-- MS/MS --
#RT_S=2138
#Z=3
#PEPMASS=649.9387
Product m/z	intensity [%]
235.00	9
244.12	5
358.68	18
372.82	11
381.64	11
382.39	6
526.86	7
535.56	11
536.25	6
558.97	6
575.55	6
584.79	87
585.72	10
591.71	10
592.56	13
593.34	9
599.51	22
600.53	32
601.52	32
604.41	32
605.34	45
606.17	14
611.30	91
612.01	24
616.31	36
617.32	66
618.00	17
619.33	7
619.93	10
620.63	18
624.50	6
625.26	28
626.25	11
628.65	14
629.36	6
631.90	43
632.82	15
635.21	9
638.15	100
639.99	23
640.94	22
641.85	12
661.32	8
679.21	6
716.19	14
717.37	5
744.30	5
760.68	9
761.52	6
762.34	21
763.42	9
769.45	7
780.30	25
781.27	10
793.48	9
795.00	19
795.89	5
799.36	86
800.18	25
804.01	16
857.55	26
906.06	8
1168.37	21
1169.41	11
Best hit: HPASAQSTPS(+79.97)STPHAS(+79.97)PK, 50%; HPASAQSTPSST(+79.97)PHAS(+79.97)PK, 30%; HPASAQSTPSS(+79.97)TPHAS(+79.97)PK, 20%
These differ only in where the modification sits.
Measured neutral mass: 1946.794 Da
Annotated peaks, assuming the first:
235.00: b2
244.12: y2
358.68: y6++
584.79: y10++
604.41: y17+++
616.31: b13-H3PO4++
617.32: p-H3PO4+++
619.33: y5
635.21: y11++
661.32: b7-H2O
716.19: y6
717.37: y6 13C
762.34: b8-H2O
763.42: b8-H2O 13C
780.30: b8
781.27: b8 13C
799.36: y7-H2O
800.18: y7-H2O 13C
804.01: b16-H3PO4++
857.55: y16++
906.06: y17++
1168.37: y10
1169.41: y10 13C

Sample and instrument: Taxon: Mus musculus. Sample details: material: hippocampus; time: 9 months of age; extract: TiO2-enriched phosphopeptides. The digesting enzyme was trypsin. The fragmentation method was CID, and the measurements were made on LTQ Orbitrap Elite. Fragment masses are of low resolution, good to about 0.5 m/z.